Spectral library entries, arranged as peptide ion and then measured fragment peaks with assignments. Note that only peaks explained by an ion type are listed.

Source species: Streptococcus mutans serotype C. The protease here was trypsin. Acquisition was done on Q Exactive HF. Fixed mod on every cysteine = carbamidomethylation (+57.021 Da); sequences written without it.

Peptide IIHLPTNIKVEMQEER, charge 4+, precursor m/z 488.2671
158.092|0.16 = y1-NH3
175.118|0.91 = y1
199.181|0.43 = a2
304.162|0.59 = y2
313.151|0.10 = internal PTN
364.234|1.00 = b3
433.206|0.62 = y3
477.319|0.29 = b4
543.259|0.10 = y4-H2O
544.237|0.53 = y4-NH3
561.263|0.34 = y4
789.458|0.11 = b7
804.318|0.11 = y6-NH3
821.338|0.13 = y6
902.541|0.12 = b8
920.406|0.15 = y7
Assignment confidence: 99%